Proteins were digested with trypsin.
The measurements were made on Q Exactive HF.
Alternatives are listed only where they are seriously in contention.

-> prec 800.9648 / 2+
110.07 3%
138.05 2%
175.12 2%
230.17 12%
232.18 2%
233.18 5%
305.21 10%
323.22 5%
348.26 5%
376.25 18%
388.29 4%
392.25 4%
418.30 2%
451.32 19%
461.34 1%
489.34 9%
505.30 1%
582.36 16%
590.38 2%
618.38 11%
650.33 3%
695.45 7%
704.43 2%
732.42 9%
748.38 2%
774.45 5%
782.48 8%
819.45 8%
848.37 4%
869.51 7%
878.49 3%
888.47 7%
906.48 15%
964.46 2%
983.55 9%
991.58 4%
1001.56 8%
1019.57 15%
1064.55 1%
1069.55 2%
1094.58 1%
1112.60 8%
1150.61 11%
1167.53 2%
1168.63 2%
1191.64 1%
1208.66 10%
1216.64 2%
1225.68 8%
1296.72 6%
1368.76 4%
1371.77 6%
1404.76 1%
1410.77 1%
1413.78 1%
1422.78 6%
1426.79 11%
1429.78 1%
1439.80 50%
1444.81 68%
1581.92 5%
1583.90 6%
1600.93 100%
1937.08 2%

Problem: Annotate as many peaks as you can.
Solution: 451.32 (y1) | 582.36 (y2) | 695.45 (y3) | 782.48 (y4) | 869.51 (y5) | 983.55 (y6) | 1112.60 (y7) | 1225.68 (y8) | 376.25 (b1) | 489.34 (b2) | 618.38 (b3) | 732.42 (b4) | 819.45 (b5) | 906.48 (b6) | 1019.57 (b7) | 1150.61 (b8) | 1094.58 (y7-H2O) | 888.47 (b6-H2O) | 1001.56 (b7-H2O) | 348.26 (a1) | 461.34 (a2) | 590.38 (a3) | 704.43 (a4) | 878.49 (a6) | 991.58 (a7) | 1600.93 (parent) | 305.21 (cleaved tag)

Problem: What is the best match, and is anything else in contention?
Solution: [TMTpro]-ALENSSIMK[TMTpro]
Assignment confidence: 0.99
Next best: none

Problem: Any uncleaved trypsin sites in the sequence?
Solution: No missed cleavages.

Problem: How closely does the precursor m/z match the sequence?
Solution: The theoretical value, m/z 800.9648, yields a relative error of 0.0 ppm.